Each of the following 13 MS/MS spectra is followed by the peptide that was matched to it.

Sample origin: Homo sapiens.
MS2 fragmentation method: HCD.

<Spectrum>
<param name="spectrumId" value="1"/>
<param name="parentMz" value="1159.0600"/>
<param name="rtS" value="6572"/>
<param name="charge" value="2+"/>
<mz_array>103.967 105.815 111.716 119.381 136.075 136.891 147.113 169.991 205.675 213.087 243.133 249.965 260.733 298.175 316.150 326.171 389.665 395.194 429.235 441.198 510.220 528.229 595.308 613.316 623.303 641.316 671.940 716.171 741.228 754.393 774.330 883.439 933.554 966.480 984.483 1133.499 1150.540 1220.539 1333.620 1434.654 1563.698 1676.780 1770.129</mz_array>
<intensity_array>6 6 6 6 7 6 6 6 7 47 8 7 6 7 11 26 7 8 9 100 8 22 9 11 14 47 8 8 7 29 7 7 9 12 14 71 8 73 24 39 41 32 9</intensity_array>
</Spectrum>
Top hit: PDIDSLLETLSPEEMEELEK [99%]
PTMs: none
Theoretical neutral mass: 2316.0930 Da
Precursor mass error: +5.4 ppm
Protein's organism: Homo sapiens
Precursor neutral mass: 2316.105 Da
Matched peaks: 441.198 -> b(4), 1220.539 -> y(10), 1133.499 -> y(9), 213.087 -> b(2), 641.316 -> b(6), 1563.698 -> y(13), 1434.654 -> y(12), 1676.780 -> y(14), 754.393 -> b(7), 326.171 -> b(3), 1333.620 -> y(11), 528.229 -> b(5), 984.483 -> b(9), 623.303 -> b(6)-H2O, 966.480 -> b(9)-H2O, 316.150 -> internal IDS, 613.316 -> a(6), 429.235 -> internal IDSL, 1150.540 -> parent-NH3^2, 243.133 -> internal LE, 510.220 -> b(5)-H2O, 298.175 -> a(3), 883.439 -> b(8), 147.113 -> y(1)

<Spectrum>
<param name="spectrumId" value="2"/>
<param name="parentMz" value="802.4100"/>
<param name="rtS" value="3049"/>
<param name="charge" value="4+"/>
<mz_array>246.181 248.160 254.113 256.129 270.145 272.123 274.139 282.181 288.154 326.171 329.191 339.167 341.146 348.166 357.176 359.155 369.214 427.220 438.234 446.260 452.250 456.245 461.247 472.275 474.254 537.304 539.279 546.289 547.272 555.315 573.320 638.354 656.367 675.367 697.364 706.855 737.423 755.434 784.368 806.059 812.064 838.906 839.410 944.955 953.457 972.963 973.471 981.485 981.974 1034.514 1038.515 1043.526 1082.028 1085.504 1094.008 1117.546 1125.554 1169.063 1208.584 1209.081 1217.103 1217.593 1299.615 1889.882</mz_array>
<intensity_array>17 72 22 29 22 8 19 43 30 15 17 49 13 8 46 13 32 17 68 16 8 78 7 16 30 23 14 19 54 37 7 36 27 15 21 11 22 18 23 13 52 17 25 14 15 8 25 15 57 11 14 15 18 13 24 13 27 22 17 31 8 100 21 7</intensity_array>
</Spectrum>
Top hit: SLSSVVTVPSSSLGTQTYIC(+57.02)NVNHKPSN(+0.98)TK [90%]
PTMs: carbamidomethylation on C20 and deamidation on N28
Theoretical neutral mass: 3205.5925 Da
Precursor mass error: +5.7 ppm
Precursor neutral mass: 3205.611 Da
Matched peaks: 1217.593 -> y(22)^2, 456.245 -> b(5)-H2O, 248.160 -> y(2), 981.974 -> y(17)^2, 547.272 -> y(5), 812.064 -> y(22)^3, 357.176 -> b(4)-H2O, 555.315 -> b(6)-H2O, 1209.081 -> y(22)-NH3^2, 474.254 -> b(5), 288.154 -> b(3), 656.367 -> b(7)-H2O, 1125.554 -> y(20)^2, 973.471 -> y(17)-NH3^2, 839.410 -> y(14)^2 iso1, 270.145 -> b(3)-H2O, 1169.063 -> y(21)^2, 254.113 -> internal PSS-H2O, 1299.615 -> y(11), 274.139 -> y(5)^2, 1082.028 -> y(19)^2, 755.434 -> b(8)-H2O, 1208.584 -> y(22)-H2O^2, 838.906 -> y(14)^2, 446.260 -> a(5), 675.367 -> y(6), 953.457 -> y(16)^2, 944.955 -> y(16)-NH3^2, 1038.515 -> y(18)^2, 359.155 -> internal PSSS, 706.855 -> y(12)^2, 272.123 -> internal PSS, 972.963 -> y(17)-H2O^2, 573.320 -> b(6)

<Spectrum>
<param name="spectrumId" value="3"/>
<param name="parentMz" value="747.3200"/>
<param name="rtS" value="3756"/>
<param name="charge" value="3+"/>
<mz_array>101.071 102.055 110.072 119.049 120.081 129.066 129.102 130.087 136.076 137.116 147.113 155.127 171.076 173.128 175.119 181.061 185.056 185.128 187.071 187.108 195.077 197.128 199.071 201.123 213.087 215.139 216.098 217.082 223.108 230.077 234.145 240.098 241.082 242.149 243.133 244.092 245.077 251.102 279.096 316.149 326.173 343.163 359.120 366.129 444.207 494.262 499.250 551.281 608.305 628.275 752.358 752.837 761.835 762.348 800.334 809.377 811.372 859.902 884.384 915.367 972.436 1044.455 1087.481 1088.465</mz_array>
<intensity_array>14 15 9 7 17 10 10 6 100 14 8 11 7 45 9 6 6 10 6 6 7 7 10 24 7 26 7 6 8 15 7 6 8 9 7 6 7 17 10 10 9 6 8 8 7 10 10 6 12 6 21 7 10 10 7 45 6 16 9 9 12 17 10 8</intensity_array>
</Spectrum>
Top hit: SIDDQSQQSYDYGGSGGPYSK isolated at M+1 [90%]
PTMs: none
Theoretical neutral mass: 2237.9349 Da
Protein's organism: Homo sapiens
Precursor neutral mass: 2238.938 Da (M+1 peak)
Matched peaks: 136.076 -> immonium Y, 809.377 -> y(9), 173.128 -> a(2), 201.123 -> b(2), 752.358 -> y(8), 251.102 -> internal SY, 101.071 -> immonium Q, 608.305 -> y(6), 972.436 -> y(10), 129.102 -> y(1)-H2O, 316.149 -> b(3), 279.096 -> internal YD, 1087.481 -> y(11), 494.262 -> y(4), 884.384 -> b(8)-H2O, 366.129 -> internal SYD, 223.108 -> internal SY-CO, 147.113 -> y(1), 359.120 -> internal DDQ, 216.098 -> internal QS, 234.145 -> y(2), 551.281 -> y(5), 244.092 -> internal DQ, 130.087 -> y(1)-NH3

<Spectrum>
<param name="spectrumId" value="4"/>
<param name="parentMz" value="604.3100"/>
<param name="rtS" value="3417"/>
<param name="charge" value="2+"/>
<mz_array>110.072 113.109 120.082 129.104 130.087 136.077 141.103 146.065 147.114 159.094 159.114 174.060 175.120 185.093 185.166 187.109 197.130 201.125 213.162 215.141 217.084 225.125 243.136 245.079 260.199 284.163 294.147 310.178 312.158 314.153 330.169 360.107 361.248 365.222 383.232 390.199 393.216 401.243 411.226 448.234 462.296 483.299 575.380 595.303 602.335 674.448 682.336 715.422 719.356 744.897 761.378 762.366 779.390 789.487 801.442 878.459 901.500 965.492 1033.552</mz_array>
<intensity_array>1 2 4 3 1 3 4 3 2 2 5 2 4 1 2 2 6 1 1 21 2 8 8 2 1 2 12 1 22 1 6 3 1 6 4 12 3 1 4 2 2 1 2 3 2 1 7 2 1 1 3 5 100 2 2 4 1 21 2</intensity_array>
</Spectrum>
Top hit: ELSVPSFSWR [99%]
PTMs: none
Theoretical neutral mass: 1206.6033 Da
Precursor mass error: +1.8 ppm
Protein's organism: Homo sapiens
Precursor neutral mass: 1206.605 Da
Matched peaks: 779.390 -> y(6), 312.158 -> b(3)-H2O, 215.141 -> a(2), 965.492 -> y(8), 390.199 -> y(6)^2, 243.136 -> b(2), 225.125 -> b(2)-H2O, 682.336 -> y(5), 330.169 -> b(3), 197.130 -> internal VP, 159.114 -> internal SV-CO, 762.366 -> y(6)-NH3, 120.082 -> immonium F, 175.120 -> y(1), 878.459 -> y(7), 411.226 -> b(4)-H2O, 595.303 -> y(4), 761.378 -> y(6)-H2O, 159.094 -> immonium W, 448.234 -> y(3), 284.163 -> internal SVP, 187.109 -> internal SV, 185.093 -> internal PS, 201.125 -> internal LS

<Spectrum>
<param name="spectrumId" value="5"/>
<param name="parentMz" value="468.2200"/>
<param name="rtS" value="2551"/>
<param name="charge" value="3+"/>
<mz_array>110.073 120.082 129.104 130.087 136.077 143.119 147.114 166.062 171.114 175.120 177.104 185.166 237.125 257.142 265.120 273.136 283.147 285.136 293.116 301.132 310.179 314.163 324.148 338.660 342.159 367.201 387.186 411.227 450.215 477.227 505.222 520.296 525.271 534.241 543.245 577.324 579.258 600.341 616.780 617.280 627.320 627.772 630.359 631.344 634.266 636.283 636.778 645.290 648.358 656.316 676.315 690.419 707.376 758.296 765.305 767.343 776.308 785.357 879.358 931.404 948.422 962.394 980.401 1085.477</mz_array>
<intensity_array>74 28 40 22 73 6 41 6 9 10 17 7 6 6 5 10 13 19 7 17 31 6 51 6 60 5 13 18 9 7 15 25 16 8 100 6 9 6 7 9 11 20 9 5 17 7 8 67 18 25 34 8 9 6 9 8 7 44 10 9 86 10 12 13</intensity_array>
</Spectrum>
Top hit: IGFHYEMNTYK [90%]
PTMs: none
Theoretical neutral mass: 1401.6387 Da
Precursor mass error: -0.4 ppm
Protein's organism: Homo sapiens
Precursor neutral mass: 1401.638 Da
Matched peaks: 543.245 -> y(8)^2, 948.422 -> y(7), 110.073 -> immonium H, 136.077 -> immonium Y, 645.290 -> y(10)^2, 342.159 -> internal GFH, 785.357 -> y(6), 147.114 -> y(1), 129.104 -> y(1)-H2O, 310.179 -> y(2), 120.082 -> immonium F, 656.316 -> y(5), 130.087 -> y(1)-NH3, 285.136 -> internal FH, 411.227 -> y(3), 301.132 -> internal HY, 525.271 -> y(4), 505.222 -> internal GFHY, 1085.477 -> y(8), 273.136 -> internal HY-CO, 617.280 -> y(9)^2 iso1, 171.114 -> b(2), 534.241 -> y(8)-H2O^2, 767.343 -> y(6)-H2O, 636.778 -> y(10)-NH3^2, 616.780 -> y(9)^2, 636.283 -> y(10)-H2O^2, 293.116 -> internal YE, 237.125 -> internal TY-CO, 143.119 -> a(2), 257.142 -> internal FH-CO, 265.120 -> internal TY

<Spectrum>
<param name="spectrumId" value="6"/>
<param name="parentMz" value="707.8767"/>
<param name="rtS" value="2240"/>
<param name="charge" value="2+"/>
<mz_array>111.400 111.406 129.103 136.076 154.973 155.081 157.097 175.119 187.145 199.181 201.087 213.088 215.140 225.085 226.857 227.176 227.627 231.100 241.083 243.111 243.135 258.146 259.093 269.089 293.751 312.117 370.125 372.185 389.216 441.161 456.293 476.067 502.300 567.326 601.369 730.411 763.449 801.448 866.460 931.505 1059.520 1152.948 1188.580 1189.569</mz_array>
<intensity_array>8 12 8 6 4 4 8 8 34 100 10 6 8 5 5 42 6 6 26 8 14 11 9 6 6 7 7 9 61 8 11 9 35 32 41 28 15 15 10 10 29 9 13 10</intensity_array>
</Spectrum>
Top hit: LLEEEAEVINQK [99%]
PTMs: none
Theoretical neutral mass: 1413.7351 Da
Precursor mass error: +2.6 ppm
Protein's organism: Homo sapiens
Precursor neutral mass: 1413.739 Da
Matched peaks: 199.181 -> a(2), 389.216 -> y(3), 227.176 -> b(2), 601.369 -> y(5), 502.300 -> y(4), 730.411 -> y(6), 241.083 -> internal EE-H2O, 801.448 -> y(7), 243.135 -> internal LE, 1188.580 -> y(10), 258.146 -> y(2)-NH3, 201.087 -> internal EA, 372.185 -> y(3)-NH3, 259.093 -> internal EE, 243.111 -> internal NQ, 215.140 -> internal LE-CO, 129.103 -> y(1)-H2O, 231.100 -> internal EE-CO

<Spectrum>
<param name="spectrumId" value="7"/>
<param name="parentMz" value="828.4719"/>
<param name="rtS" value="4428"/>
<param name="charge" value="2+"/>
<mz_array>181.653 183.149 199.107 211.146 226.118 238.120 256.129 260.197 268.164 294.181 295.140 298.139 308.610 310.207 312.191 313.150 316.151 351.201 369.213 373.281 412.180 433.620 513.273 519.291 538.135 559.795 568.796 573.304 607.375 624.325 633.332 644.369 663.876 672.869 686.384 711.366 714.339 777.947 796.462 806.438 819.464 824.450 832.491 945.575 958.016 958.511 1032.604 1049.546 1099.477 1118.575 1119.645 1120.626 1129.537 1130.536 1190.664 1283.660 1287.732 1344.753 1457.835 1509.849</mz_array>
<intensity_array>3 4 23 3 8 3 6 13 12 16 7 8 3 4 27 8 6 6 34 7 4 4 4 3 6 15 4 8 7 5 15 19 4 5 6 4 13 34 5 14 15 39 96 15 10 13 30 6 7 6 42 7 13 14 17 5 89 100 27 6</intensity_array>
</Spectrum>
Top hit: TPLGPASSLPQSFLLK [99%]
PTMs: none
Theoretical neutral mass: 1654.9294 Da
Precursor mass error: -0.1 ppm
Protein's organism: Homo sapiens
Precursor neutral mass: 1654.929 Da
Matched peaks: 1344.753 -> y(13), 832.491 -> y(7), 1287.732 -> y(12), 1119.645 -> y(10), 824.450 -> b(9), 777.947 -> y(15)^2, 369.213 -> b(4), 1032.604 -> y(9), 312.191 -> b(3), 1457.835 -> y(14), 199.107 -> b(2), 644.369 -> y(12)^2, 1190.664 -> y(11), 294.181 -> b(3)-H2O, 819.464 -> parent-H2O^2, 945.575 -> y(8), 806.438 -> b(9)-H2O, 260.197 -> y(2), 268.164 -> internal PLG, 226.118 -> internal PQ, 313.150 -> internal PQS, 573.304 -> internal PQSFL, 373.281 -> y(3), 295.140 -> internal PQS-H2O, 607.375 -> y(5), 351.201 -> b(4)-H2O, 256.129 -> internal PAS, 686.384 -> internal PQSFLL, 1118.575 -> b(12)-H2O, 1283.660 -> b(13), 711.366 -> b(8), 663.876 -> y(13)-H2O^2, 519.291 -> b(6)-H2O, 238.120 -> internal PAS-H2O

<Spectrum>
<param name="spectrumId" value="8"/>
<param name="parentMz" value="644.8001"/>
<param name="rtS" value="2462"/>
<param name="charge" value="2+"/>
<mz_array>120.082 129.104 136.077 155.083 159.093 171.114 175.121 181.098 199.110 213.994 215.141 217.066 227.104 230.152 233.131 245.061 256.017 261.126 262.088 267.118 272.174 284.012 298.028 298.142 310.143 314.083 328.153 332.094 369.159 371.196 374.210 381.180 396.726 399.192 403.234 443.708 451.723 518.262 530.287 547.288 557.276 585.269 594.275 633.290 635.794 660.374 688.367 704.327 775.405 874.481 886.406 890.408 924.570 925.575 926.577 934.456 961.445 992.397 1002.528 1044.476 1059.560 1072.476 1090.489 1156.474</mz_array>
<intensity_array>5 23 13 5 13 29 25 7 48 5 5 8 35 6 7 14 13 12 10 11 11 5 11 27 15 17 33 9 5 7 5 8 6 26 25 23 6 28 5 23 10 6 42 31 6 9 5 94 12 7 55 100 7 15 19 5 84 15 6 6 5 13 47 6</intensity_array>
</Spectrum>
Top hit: TPEAWADDVER [99%]
PTMs: none
Theoretical neutral mass: 1287.5731 Da
Precursor mass error: +9.7 ppm
Protein's organism: Homo sapiens
Precursor neutral mass: 1287.586 Da
Matched peaks: 890.408 -> y(7), 704.327 -> y(6), 961.445 -> y(8), 199.110 -> b(2), 1090.489 -> y(9), 594.275 -> y(10)^2, 227.104 -> internal PE, 328.153 -> b(3), 633.290 -> y(5), 171.114 -> a(2), 518.262 -> y(4), 298.142 -> internal PEA, 399.192 -> b(4), 175.121 -> y(1), 403.234 -> y(3), 310.143 -> b(3)-H2O, 1072.476 -> y(9)-H2O, 159.093 -> immonium W, 557.276 -> a(5), 381.180 -> b(4)-H2O, 371.196 -> a(4), 181.098 -> b(2)-H2O, 635.794 -> parent-H2O^2, 585.269 -> b(5)

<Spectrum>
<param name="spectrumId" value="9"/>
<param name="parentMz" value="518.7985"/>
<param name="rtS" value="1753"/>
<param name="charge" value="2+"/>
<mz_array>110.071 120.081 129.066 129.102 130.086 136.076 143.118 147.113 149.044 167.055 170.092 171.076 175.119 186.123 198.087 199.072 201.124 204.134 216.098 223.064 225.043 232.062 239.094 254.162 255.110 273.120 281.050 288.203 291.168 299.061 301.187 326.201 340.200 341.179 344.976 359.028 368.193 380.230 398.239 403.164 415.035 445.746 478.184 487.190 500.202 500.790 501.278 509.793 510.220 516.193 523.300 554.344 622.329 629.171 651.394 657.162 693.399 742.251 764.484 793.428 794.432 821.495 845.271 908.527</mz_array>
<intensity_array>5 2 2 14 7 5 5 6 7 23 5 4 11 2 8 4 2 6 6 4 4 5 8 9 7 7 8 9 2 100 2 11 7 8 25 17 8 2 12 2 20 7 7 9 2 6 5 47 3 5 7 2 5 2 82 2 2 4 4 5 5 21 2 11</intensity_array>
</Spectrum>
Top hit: QSGLPRPPGK [99%]
PTMs: none
Theoretical neutral mass: 1035.5825 Da
Precursor mass error: -0.1 ppm
Protein's organism: Homo sapiens
Precursor neutral mass: 1035.582 Da
Matched peaks: 651.394 -> y(6), 509.793 -> parent-H2O^2, 821.495 -> y(8), 129.102 -> y(1)-H2O, 398.239 -> y(4), 908.527 -> y(9), 326.201 -> y(6)^2, 254.162 -> internal PR, 368.193 -> b(4)-H2O, 198.087 -> b(2)-H2O, 255.110 -> b(3)-H2O, 445.746 -> b(9)^2, 130.086 -> y(1)-NH3, 273.120 -> b(3), 216.098 -> b(2), 204.134 -> y(2), 147.113 -> y(1), 622.329 -> b(6)-NH3, 199.072 -> b(2)-NH3, 764.484 -> y(7), 554.344 -> y(5), 301.187 -> y(3), 380.230 -> y(4)-H2O, 186.123 -> y(2)-H2O

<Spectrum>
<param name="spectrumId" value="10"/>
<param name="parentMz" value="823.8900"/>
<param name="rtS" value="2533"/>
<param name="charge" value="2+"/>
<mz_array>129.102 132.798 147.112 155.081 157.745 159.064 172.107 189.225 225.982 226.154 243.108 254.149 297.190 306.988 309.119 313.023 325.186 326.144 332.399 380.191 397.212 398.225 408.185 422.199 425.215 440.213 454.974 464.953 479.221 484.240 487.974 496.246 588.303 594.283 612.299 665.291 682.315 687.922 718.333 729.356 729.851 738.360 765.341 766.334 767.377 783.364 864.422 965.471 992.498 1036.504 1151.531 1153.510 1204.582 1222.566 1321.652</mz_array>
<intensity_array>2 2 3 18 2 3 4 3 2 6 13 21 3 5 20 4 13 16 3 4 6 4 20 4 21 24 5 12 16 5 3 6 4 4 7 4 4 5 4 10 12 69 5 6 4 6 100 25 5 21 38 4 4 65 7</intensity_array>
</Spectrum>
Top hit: GNPGVADATPPWSSYK [99%]
PTMs: none
Theoretical neutral mass: 1645.7736 Da
Precursor mass error: -5.0 ppm
Protein's organism: Homo sapiens
Precursor neutral mass: 1645.765 Da
Matched peaks: 864.422 -> y(7), 738.360 -> y(14)^2, 1222.566 -> y(11), 1151.531 -> y(10), 965.471 -> y(8), 440.213 -> internal PGVAD, 254.149 -> internal PGV, 1036.504 -> y(9), 425.215 -> b(5), 309.119 -> b(4)-NH3, 408.185 -> b(5)-NH3, 155.081 -> internal PG, 326.144 -> b(4), 479.221 -> b(6)-NH3, 325.186 -> internal PGVA, 729.851 -> y(14)-NH3^2, 729.356 -> y(14)-H2O^2, 1321.652 -> y(12), 397.212 -> y(3), 783.364 -> b(9), 766.334 -> b(9)-NH3, 496.246 -> b(6), 484.240 -> y(4), 765.341 -> b(9)-H2O, 682.315 -> b(8), 1204.582 -> y(11)-H2O, 665.291 -> b(8)-NH3, 767.377 -> y(6), 147.112 -> y(1), 129.102 -> y(1)-H2O

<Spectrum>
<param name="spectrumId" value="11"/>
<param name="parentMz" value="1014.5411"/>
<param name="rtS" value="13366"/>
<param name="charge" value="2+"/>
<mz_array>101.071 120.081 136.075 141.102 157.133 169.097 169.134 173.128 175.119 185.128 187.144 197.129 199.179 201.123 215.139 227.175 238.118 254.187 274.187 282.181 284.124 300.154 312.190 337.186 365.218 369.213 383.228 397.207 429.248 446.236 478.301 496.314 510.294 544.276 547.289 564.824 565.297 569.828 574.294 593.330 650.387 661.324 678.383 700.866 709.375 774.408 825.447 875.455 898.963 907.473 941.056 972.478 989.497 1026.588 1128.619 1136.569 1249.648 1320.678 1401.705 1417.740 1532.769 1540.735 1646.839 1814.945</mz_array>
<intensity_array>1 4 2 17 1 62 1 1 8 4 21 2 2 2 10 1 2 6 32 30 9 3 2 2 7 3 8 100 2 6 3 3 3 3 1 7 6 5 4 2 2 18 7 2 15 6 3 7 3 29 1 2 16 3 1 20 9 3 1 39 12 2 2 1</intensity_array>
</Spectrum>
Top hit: TIPAIDPALFNTISQGDVR [99%]
PTMs: none
Theoretical neutral mass: 2027.0688 Da
Precursor mass error: -0.5 ppm
Protein's organism: Homo sapiens
Precursor neutral mass: 2027.068 Da
Matched peaks: 397.207 -> internal PAID, 169.097 -> internal PA, 1417.740 -> y(13), 274.187 -> y(2), 282.181 -> internal IPA, 907.473 -> y(17)^2, 187.144 -> a(2), 1136.569 -> y(10), 661.324 -> y(6), 141.102 -> internal PA-CO, 989.497 -> y(9), 709.375 -> y(13)^2, 1532.769 -> y(14), 215.139 -> b(2), 284.124 -> internal DPA, 1249.648 -> y(11), 383.228 -> b(4), 175.119 -> y(1), 875.455 -> y(8), 365.218 -> b(4)-H2O, 774.408 -> y(7), 565.297 -> internal PAIDPA, 446.236 -> y(4), 120.081 -> immonium F, 574.294 -> y(5), 185.128 -> internal AI, 478.301 -> b(5)-H2O, 898.963 -> y(17)-NH3^2, 496.314 -> b(5), 1320.678 -> y(12), 300.154 -> internal AID, 700.866 -> y(13)-NH3^2, 312.190 -> b(3), 201.123 -> internal IS, 429.248 -> internal PALF, 593.330 -> b(6)-H2O, 972.478 -> y(9)-NH3, 197.129 -> b(2)-H2O, 173.128 -> internal IS-CO, 157.133 -> internal AI-CO, 101.071 -> immonium Q

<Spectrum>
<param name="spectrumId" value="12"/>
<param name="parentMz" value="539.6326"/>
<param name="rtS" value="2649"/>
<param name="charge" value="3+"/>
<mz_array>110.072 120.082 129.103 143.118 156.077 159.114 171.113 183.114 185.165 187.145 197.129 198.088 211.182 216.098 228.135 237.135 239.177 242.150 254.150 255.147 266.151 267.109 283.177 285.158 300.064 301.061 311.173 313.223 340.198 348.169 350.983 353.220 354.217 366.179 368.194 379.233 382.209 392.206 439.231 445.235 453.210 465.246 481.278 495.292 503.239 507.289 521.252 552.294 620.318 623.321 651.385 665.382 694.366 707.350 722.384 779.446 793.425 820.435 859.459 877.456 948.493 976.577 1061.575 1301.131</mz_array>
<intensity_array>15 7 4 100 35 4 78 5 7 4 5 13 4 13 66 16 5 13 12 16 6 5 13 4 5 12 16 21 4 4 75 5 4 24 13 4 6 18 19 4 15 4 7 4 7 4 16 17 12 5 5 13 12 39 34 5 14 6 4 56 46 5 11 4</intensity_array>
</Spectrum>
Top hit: VAGLGGTLAGLSVEHVH [99%]
PTMs: none
Theoretical neutral mass: 1615.8682 Da
Precursor mass error: +4.8 ppm
Protein's organism: Homo sapiens
Precursor neutral mass: 1615.876 Da
Matched peaks: 143.118 -> a(2), 171.113 -> b(2), 228.135 -> b(3), 877.456 -> y(8), 948.493 -> y(9), 707.350 -> y(6), 156.077 -> y(1), 366.179 -> internal VEH, 439.231 -> y(8)^2, 392.206 -> y(3), 255.147 -> y(2), 237.135 -> y(2)-H2O, 521.252 -> y(4), 110.072 -> immonium H, 453.210 -> internal SVEH, 198.088 -> internal GGT-H2O, 242.150 -> internal AGL, 216.098 -> internal GGT, 620.318 -> y(5), 1061.575 -> y(10), 503.239 -> y(4)-H2O, 820.435 -> y(7), 651.385 -> b(8)-H2O, 267.109 -> internal EH, 779.446 -> b(10)-H2O, 465.246 -> internal VEHV, 285.158 -> internal GLGG, 348.169 -> internal VEH-H2O

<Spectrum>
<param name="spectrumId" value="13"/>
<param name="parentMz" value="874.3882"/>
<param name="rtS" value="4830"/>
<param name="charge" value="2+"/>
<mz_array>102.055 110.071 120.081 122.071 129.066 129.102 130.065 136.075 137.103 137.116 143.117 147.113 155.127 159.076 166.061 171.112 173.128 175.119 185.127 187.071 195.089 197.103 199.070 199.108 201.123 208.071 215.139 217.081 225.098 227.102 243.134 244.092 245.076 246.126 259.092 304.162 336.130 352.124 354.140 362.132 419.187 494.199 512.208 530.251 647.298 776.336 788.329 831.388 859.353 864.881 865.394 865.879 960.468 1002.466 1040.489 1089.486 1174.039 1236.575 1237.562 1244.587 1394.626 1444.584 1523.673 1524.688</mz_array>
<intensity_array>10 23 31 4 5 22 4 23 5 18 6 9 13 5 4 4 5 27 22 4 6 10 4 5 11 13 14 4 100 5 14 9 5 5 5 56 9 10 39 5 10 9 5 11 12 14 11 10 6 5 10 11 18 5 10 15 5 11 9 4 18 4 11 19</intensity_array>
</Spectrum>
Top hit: SHEGTFEAIQ(+0.98)LDDER [99%]
PTMs: deamidation on Q10
Theoretical neutral mass: 1746.7697 Da
Precursor mass error: -4.5 ppm
Protein's organism: Homo sapiens
Precursor neutral mass: 1746.762 Da
Matched peaks: 225.098 -> b(2), 304.162 -> y(2), 354.140 -> b(3), 120.081 -> immonium F, 175.119 -> y(1), 110.071 -> immonium H, 185.127 -> internal AI, 1524.688 -> y(13) iso1, 1394.626 -> y(12), 960.468 -> y(8), 1089.486 -> y(9), 776.336 -> y(6), 243.134 -> internal IQ(+0.98), 215.139 -> internal IQ(+0.98)-CO, 647.298 -> y(5), 1236.575 -> y(10), 865.879 -> parent-NH3^2, 788.329 -> b(7), 1523.673 -> y(13), 419.187 -> y(3), 865.394 -> parent-H2O^2, 197.103 -> a(2), 102.055 -> immonium E, 494.199 -> b(5)-H2O, 336.130 -> b(3)-H2O, 859.353 -> b(8), 245.076 -> internal DE, 159.076 -> internal GT, 512.208 -> b(5), 217.081 -> internal DE-CO, 187.071 -> internal EG